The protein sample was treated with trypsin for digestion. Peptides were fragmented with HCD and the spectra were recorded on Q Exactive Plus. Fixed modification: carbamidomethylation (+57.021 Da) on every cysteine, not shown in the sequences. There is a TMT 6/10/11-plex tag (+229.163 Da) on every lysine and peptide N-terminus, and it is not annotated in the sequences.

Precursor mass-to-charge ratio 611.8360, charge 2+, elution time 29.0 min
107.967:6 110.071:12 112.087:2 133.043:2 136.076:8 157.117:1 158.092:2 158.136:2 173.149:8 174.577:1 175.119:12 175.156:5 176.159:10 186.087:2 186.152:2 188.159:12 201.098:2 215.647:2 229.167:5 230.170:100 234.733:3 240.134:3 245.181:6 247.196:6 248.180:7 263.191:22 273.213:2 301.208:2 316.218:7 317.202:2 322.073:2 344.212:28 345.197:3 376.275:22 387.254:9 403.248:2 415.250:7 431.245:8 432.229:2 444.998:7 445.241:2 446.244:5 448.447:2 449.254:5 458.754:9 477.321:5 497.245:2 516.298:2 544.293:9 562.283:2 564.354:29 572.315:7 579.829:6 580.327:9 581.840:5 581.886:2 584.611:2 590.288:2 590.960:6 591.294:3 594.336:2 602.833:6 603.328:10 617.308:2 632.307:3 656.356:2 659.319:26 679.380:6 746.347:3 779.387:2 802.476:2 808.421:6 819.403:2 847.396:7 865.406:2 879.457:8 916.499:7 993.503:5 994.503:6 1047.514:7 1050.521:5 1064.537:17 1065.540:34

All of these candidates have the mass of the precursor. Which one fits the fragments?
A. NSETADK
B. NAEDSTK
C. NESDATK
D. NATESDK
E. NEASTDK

Best fit: B

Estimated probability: 0.99
Annotated peaks: 230.17 is cleaved tag | 316.22 is a1 | 344.21 is b1 | 376.28 is y1 | 387.25 is a2 | 415.25 is b2 | 477.32 is y2 | 516.30 is a3 | 544.29 is b3 | 564.35 is y3 | 602.83 is prec-H2O++ | 603.33 is prec-NH3++ | 659.32 is b4 | 679.38 is y4 | 746.35 is b5 | 808.42 is y5 | 819.40 is a6 | 847.40 is b6 | 879.46 is y6